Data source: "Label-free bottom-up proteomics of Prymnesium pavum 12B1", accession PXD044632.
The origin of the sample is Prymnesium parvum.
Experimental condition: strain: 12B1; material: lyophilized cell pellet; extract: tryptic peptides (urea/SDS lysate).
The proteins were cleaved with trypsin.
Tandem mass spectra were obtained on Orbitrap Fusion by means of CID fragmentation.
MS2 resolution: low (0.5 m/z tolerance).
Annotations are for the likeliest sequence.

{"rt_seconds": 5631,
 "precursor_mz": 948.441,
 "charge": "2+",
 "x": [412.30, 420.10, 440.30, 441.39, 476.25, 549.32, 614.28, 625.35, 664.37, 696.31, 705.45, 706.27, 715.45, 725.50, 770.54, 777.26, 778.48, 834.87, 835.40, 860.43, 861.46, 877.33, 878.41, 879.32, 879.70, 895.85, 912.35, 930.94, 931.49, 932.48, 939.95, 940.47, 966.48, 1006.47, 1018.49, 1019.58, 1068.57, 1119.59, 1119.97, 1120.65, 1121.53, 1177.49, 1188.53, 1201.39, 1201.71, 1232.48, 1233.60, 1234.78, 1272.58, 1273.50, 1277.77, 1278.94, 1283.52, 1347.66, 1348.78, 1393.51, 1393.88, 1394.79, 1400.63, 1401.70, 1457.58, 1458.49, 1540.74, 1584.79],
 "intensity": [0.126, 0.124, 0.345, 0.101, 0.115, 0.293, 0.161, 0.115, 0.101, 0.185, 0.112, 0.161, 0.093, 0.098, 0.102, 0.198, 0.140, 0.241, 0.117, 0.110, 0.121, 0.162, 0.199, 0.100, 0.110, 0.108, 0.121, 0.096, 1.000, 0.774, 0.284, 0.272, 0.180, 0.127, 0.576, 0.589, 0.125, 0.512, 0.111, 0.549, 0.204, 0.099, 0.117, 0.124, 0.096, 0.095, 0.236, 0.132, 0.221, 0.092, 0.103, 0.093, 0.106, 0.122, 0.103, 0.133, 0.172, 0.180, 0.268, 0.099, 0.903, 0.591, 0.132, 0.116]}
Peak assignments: 476.25 a4, 549.32 y4, 664.37 b5, 705.45 y6, 770.54 y13(2+), 777.26 b6, 860.43 b7-H2O, 861.46 b7-NH3, 878.41 b7, 879.32 b7 M+1, 931.49 y8, 1018.49 y9, 1119.59 y10, 1347.66 b12, 1348.78 b12 M+1
Call: VEQFC(cam)ITSPEGVESWK [secure, 99%]
PTMs: carbamidomethylation on C5 | Molecular formula: C84H126N20O28S | Theoretical neutral mass: 1894.8771 Da | Explained intensity: 27% | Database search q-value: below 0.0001 | Species: Prymnesium parvum | Residues whose order the peaks leave open: V1-Q3, F4-C5, P9-E10, G11-V12, E13-K16